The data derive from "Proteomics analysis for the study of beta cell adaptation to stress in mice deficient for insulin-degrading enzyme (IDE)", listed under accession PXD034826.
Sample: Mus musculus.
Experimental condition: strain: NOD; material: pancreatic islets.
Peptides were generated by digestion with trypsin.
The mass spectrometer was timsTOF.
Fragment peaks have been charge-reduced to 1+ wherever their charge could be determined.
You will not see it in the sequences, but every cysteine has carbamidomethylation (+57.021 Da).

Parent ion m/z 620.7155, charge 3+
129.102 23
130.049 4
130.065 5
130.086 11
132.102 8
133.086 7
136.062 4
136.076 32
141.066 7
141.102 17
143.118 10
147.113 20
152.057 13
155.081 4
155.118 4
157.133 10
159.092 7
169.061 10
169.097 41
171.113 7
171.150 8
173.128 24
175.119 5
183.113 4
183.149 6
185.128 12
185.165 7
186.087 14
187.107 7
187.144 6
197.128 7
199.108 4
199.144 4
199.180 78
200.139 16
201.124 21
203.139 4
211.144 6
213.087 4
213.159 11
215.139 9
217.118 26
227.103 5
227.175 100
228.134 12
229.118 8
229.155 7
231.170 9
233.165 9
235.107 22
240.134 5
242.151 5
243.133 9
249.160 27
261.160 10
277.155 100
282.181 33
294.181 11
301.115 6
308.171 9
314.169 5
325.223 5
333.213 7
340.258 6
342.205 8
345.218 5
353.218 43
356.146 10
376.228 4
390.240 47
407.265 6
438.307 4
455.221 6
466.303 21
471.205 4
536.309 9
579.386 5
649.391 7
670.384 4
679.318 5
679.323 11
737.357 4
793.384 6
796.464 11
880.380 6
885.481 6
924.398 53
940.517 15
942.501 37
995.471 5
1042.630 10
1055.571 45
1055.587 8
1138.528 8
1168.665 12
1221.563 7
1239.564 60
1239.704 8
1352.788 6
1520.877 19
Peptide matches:
* LLIPAIAILGNTHTVSVK (confidence 99%)
Modified residues: none; Formula: C86H150N22O23; Precursor mass error: +0.1 ppm; Bond coverage: 11 of 17; Species: Mus musculus; Observed mass: 1859.125 Da; Peptide ends: one end was not made by the enzyme
Interpreted peaks: 147.113 is y(1), 333.213 is y(3), 670.384 is y(6), 885.481 is y(8), 942.501 is y(9), 1055.587 is y(10), 1168.665 is y(11), 1239.704 is y(12), 1352.788 is y(13), 1520.877 is y(15), 227.175 is b(2), 340.258 is b(3), 129.102 is y(1)-H2O, 130.086 is y(1)-NH3, 229.155 is y(2)-NH3, 199.180 is a(2), 282.181 is int IPA, 353.218 is int PAIA, 466.303 is int PAIAI, 579.386 is int PAIAIL